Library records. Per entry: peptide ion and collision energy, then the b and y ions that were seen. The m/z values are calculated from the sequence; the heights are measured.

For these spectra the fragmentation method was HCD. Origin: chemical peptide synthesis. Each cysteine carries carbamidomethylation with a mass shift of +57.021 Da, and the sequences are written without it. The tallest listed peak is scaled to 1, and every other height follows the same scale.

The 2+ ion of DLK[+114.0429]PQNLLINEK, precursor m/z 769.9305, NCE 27
147.11 / 0.01 = y1; 229.12 / 0.01 = b2; 276.16 / 0.02 = y2;
390.20 / 0.07 = y3; 471.26 / 0.69 = b3; 503.28 / 0.05 = y4;
534.81 / 0.03 = y9 2+; 616.37 / 0.04 = y5; 655.88 / 0.27 = y10 2+;
712.42 / 0.01 = y11 2+; 729.45 / 0.02 = y6; 843.49 / 0.03 = y7;
923.49 / 0.02 = b7; 971.55 / 0.02 = y8; 1036.58 / 0.01 = b8;
1068.60 / 1.00 = y9; 1149.66 / 0.02 = b9; 1310.74 / 0.02 = y10

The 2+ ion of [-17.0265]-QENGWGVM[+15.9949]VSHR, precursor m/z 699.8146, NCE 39
175.12 / 0.88 = y1; 241.08 / 0.21 = b2; 312.18 / 0.37 = y2;
355.12 / 0.80 = b3; 372.69 / 0.02 = y6 2+; 399.21 / 0.74 = y3;
401.21 / 0.04 = y7 2+; 412.15 / 1.00 = b4; 494.25 / 0.02 = y8 2+;
498.28 / 0.46 = y4; 598.23 / 0.27 = b5; 645.31 / 0.32 = y5;
655.25 / 0.35 = b6; 744.38 / 0.09 = y6; 754.32 / 0.02 = b7;
801.40 / 0.52 = y7; 987.48 / 0.04 = y8; 1044.50 / 0.02 = y9

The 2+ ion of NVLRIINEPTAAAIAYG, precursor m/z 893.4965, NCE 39
214.12 / 0.28 = b2; 239.10 / 0.12 = y2; 310.14 / 0.05 = y3;
327.20 / 0.06 = b3; 476.78 / 0.20 = b8 2+; 483.30 / 0.13 = b4;
525.31 / 0.05 = b9 2+; 575.83 / 0.16 = b10 2+; 596.39 / 0.09 = b5;
611.35 / 0.05 = b11 2+; 646.87 / 0.07 = b12 2+; 709.47 / 0.26 = b6;
823.51 / 0.25 = b7; 952.56 / 1.00 = b8; 1150.66 / 0.07 = b10;
1221.69 / 0.10 = b11; 1292.73 / 0.09 = b12; 1363.77 / 0.26 = b13

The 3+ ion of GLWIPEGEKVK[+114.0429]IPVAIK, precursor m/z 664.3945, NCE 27
171.11 / 0.01 = b2; 331.23 / 0.01 = y3; 357.19 / 0.21 = b3;
470.28 / 0.04 = b4; 527.36 / 0.03 = y5; 640.44 / 0.01 = y6;
648.41 / 0.03 = y11 2+; 712.93 / 0.02 = y12 2+; 761.45 / 1.00 = y13 2+;
818.00 / 0.12 = y14 2+; 911.04 / 0.06 = y15 2+

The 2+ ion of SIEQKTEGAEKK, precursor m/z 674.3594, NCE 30
147.11 / 0.54 = y1; 201.12 / 0.49 = b2; 275.21 / 0.67 = y2;
330.17 / 0.34 = b3; 458.22 / 0.34 = b4; 509.78 / 0.30 = y9 2+;
532.31 / 0.39 = y5; 574.30 / 0.83 = y10 2+; 630.84 / 0.39 = y11 2+;
762.40 / 1.00 = y7; 890.49 / 0.68 = y8; 1147.60 / 0.93 = y10

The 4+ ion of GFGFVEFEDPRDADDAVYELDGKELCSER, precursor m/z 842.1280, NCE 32
175.12 / 0.13 = y1; 205.10 / 0.37 = b2; 262.12 / 0.35 = b3;
304.16 / 0.10 = y2; 391.19 / 0.06 = y3; 409.19 / 0.11 = b4;
489.74 / 0.23 = y8 2+; 508.26 / 0.04 = b5; 547.25 / 0.09 = y9 2+;
551.22 / 0.08 = y4; 603.79 / 0.11 = y10 2+; 664.31 / 0.18 = y5;
668.31 / 0.06 = y11 2+; 749.85 / 0.18 = y12 2+; 780.03 / 1.00 = y20 3+;
784.37 / 0.02 = b7; 793.35 / 0.26 = y6; 799.38 / 0.03 = y13 2+;
834.90 / 0.04 = y14 2+; 892.41 / 0.05 = y15 2+; 910.40 / 0.17 = y23 3+;
921.45 / 0.06 = y7; 953.42 / 0.36 = y24 3+; 978.47 / 0.25 = y8;
986.44 / 0.35 = y25 3+; 1035.46 / 0.09 = y26 3+; 1054.47 / 0.23 = y27 3+;
1093.49 / 0.29 = y9; 1169.53 / 0.19 = y20 2+; 1206.58 / 0.15 = y10;
1335.62 / 0.11 = y11; 1429.62 / 0.02 = y24 2+; 1498.68 / 0.08 = y12

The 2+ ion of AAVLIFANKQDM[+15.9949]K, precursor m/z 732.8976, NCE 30
143.08 / 0.07 = b2; 147.11 / 0.09 = y1; 242.15 / 0.85 = b3;
294.15 / 0.13 = y2; 355.23 / 0.60 = b4; 409.18 / 0.06 = y3;
468.32 / 0.14 = b5; 499.24 / 0.12 = y8 2+; 537.23 / 0.13 = y4;
555.78 / 0.06 = y9 2+; 612.33 / 0.07 = y10 2+; 661.86 / 0.03 = y11 2+;
779.37 / 0.23 = y6; 850.41 / 0.42 = y7; 997.48 / 1.00 = y8;
1056.62 / 0.03 = b10; 1110.56 / 0.51 = y9; 1223.65 / 0.19 = y10

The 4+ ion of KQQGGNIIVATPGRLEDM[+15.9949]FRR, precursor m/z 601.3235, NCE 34
175.12 / 1.00 = y1; 257.16 / 0.11 = b2; 313.17 / 0.16 = y4 2+;
331.22 / 0.04 = y2; 363.70 / 0.14 = b7 2+; 370.68 / 0.04 = y5 2+;
385.22 / 0.05 = b3; 420.24 / 0.05 = b8 2+; 431.56 / 0.04 = y10 3+;
442.24 / 0.04 = b4; 465.24 / 0.04 = y11 3+; 478.29 / 0.04 = y3;
499.26 / 0.07 = b5; 521.94 / 0.12 = y13 3+; 559.63 / 0.12 = y14 3+;
593.32 / 0.11 = b17 3+; 597.33 / 0.25 = y15 3+; 598.30 / 0.07 = y9 2+;
613.31 / 0.55 = b6; 625.32 / 0.05 = y4; 635.34 / 0.07 = y16 3+;
646.83 / 0.23 = y10 2+; 654.35 / 0.05 = y17 3+; 697.35 / 0.16 = y11 2+;
716.04 / 0.11 = y19 3+; 726.39 / 0.73 = b7; 732.87 / 0.48 = y12 2+;
758.73 / 0.05 = y20 3+; 782.41 / 0.61 = y13 2+; 838.95 / 0.23 = y14 2+;
839.47 / 0.36 = b8